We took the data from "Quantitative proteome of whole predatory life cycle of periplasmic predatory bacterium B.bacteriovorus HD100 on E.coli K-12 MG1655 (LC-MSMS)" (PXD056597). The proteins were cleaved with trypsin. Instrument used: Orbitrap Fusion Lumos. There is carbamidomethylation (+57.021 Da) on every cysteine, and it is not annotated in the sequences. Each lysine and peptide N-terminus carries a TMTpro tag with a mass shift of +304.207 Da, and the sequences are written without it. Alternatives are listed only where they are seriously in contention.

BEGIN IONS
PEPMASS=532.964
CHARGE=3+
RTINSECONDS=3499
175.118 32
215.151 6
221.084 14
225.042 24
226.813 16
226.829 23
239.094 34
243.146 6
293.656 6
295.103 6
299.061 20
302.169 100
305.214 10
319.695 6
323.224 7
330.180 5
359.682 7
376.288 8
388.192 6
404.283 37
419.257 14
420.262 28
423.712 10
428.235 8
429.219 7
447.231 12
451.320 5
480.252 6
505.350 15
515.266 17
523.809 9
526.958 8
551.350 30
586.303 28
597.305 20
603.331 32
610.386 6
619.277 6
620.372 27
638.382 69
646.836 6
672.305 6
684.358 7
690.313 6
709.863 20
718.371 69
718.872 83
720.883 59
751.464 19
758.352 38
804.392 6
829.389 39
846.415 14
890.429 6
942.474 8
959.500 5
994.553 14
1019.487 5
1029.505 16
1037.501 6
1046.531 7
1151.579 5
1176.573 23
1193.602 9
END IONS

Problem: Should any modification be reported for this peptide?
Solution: Modifications to report: none.

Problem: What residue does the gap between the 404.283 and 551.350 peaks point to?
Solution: The difference is 147.067, which corresponds to phenylalanine (F), residue mass 147.068.

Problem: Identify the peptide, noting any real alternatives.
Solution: VFSLAGDASNRR
Reliability: 0.99
Alternatives: none

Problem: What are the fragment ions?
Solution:
y1+: 175.12
y5-NH3++: 293.66
y5++: 302.17
cleaved tag: 305.21
y6++: 359.68
a1+: 376.29
y7++: 388.19
b1+: 404.28
y8++: 423.71
y3-NH3+: 428.24
internal ASNR: 429.22
y9++: 480.25
y4-NH3+: 515.27
precursor-H2O+++: 526.96
b2+: 551.35
y5-NH3+: 586.30
y11++: 597.31
y5+: 603.33
a3+: 610.39
b3-H2O+: 620.37
b3+: 638.38
b4+: 751.46
y7-NH3+: 758.35
y8-NH3+: 829.39
y8+: 846.42
y9-NH3+: 942.47
y9+: 959.50
b7+: 994.55
y10-NH3+: 1029.51
y10+: 1046.53
y11-NH3+: 1176.57
y11+: 1193.60

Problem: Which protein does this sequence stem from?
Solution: Aminoglycoside phosphotransferase domain-containing protein (Bd0154, Q6MRD4), residues 30 to 41.

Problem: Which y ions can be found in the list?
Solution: y1, y5, y6, y7, y8, y9, y10 and y11.